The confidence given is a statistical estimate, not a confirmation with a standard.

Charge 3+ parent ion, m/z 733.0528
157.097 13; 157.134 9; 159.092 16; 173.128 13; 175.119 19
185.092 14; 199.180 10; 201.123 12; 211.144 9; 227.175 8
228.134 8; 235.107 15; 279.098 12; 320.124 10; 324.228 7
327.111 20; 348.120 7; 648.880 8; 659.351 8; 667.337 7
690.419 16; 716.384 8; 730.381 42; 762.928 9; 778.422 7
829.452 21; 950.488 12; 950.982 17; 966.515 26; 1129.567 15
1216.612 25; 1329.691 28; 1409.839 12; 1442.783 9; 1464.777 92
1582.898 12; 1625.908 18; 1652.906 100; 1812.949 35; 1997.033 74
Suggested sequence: ISPSC[Carbamidomethyl]PLILSYHVALD[Carbamidomethyl]QAR
Confidence: 0.70
Runners-up: nothing close
Observed mass: 2196.137 Da
Assignments:
| m/z | ion |
|---|---|
| 157.097 | internal SP-CO |
| 173.128 | a2 |
| 175.119 | y1 |
| 185.092 | internal SP |
| 199.180 | internal LI-CO |
| 201.123 | b2 |
| 211.144 | internal PL |
| 227.175 | internal LI |
| 324.228 | internal PLI |
| 659.351 | y5 |
| 730.381 | y6 |
| 778.422 | y13++ |
| 829.452 | y7 |
| 950.488 | y16++ |
| 950.982 | y16++ iso1 |
| 966.515 | y8 |
| 1129.567 | y9 |
| 1216.612 | y10 |
| 1329.691 | y11 |
| 1442.783 | y12 |
| 1652.906 | y14 |
| 1812.949 | y15 |
| 1997.033 | y17 |

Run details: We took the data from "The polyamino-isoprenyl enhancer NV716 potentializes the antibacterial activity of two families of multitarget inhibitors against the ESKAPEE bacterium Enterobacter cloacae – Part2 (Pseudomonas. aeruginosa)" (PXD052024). The origin of the sample is Pseudomonas aeruginosa BWHPSA046. Conditions of this sample: strain: PAO1; material: total cell lysate; extract: streptavidin enrichment of desthiobiotin-clicked proteins. Digested with trypsin. MS/MS acquired on Q Exactive Plus. Multiply charged fragments may be listed at their singly charged m/z, since the data were charge-deconvoluted.